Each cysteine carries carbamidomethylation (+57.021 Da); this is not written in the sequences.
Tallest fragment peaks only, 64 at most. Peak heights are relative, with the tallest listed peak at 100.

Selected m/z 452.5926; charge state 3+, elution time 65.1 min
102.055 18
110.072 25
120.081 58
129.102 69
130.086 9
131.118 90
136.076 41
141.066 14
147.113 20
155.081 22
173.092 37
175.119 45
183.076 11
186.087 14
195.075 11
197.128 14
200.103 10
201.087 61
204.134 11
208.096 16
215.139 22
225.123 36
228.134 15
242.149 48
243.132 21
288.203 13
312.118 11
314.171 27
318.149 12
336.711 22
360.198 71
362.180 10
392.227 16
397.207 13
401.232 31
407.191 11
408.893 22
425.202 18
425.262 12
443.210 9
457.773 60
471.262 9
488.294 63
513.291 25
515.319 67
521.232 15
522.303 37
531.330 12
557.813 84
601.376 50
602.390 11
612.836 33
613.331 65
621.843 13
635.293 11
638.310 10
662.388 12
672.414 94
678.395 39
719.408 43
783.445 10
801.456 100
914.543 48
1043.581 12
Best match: LQAEIEALKGQR (prob. 99%)
Modifications: none
Elemental formula: C58H102N18O19
Monoisotopic mass: 1354.7569 Da
Error: -0.7 ppm
Bonds covered: 10 of 11
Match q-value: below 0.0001
Protein: Keratin, type II cytoskeletal 8 (Krt8, P11679)
Protein positions: 323-334
Taxon: Mus musculus
Precursor neutral mass: 1354.756 Da
Stretches of unproven order: G10-Q11
What each peak is:
102.055 → imm(E)
173.092 → AE-CO internal
175.119 → y1
183.076 → AE-H2O internal
200.103 → QA internal
201.087 → AE internal
215.139 → EI-CO internal
225.123 → b2-NH3
242.149 → b2
243.132 → EI internal
314.171 → AEI internal
336.711 → y6++
360.198 → y3
392.227 → y7-H2O++
401.232 → y7++
425.202 → b4-NH3
443.210 → AEIE internal
457.773 → y8++
471.262 → y4-NH3
488.294 → y4
513.291 → y9-H2O++
557.813 → y10++
601.376 → y5
612.836 → y11-H2O++
613.331 → y11-NH3++
621.843 → y11++
672.414 → y6
783.445 → y7-H2O
801.456 → y7
914.543 → y8
1043.581 → y9
Likely interfering peptide: GGAGFPTGLK, 2+, precursor 452.75. Ions: y1 147.113, b3 186.087, y5 515.319, y6 662.388, y7 719.408

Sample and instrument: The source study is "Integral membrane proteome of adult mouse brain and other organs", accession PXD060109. The sample comes from Mus musculus. Experimental condition: genotype: wild type; material: bladder; extract: integral membrane fraction (carbonate-extracted); time: adult. Proteins were digested with trypsin.